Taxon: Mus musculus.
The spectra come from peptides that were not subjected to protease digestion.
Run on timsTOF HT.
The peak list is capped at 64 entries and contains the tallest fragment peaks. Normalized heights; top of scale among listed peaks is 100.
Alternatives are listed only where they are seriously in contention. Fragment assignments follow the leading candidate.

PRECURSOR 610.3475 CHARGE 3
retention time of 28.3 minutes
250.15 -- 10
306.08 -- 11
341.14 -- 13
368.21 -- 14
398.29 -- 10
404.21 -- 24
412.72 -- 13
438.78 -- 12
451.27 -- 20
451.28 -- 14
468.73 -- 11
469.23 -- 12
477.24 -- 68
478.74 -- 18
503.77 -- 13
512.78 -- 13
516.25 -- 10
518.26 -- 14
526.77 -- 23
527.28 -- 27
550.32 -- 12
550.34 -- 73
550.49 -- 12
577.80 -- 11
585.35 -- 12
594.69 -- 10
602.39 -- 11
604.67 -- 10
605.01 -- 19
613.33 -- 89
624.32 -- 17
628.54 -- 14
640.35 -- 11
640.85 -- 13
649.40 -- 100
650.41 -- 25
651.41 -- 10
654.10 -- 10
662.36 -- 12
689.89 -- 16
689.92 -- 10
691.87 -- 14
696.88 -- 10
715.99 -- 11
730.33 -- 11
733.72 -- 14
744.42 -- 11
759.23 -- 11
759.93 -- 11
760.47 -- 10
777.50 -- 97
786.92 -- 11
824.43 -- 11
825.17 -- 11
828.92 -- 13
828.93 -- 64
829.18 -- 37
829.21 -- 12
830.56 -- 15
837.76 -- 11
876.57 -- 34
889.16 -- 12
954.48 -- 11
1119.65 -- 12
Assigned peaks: y(9)^2+ = 477.24, y(10)^2+ = 526.77, y(12)^2+ = 640.35, b(5) = 550.34, b(7) = 777.50, b(8) = 876.57, b(8)^2+ = 438.78, b(11) = 1119.65, y(9)-NH3^2+ = 468.73, y(10)-NH3^2+ = 518.26, b(7)-NH3 = 760.47, precursor-NH3^3+ = 604.67, y(9)-NH3^2+ isotope = 469.23, y(10)^2+ isotope = 527.28, y(12)^2+ isotope = 640.85
Interpretation: RAKPPRAVDGATTRPVH
Conf.: 45%
Measured neutral mass: 1828.021 Da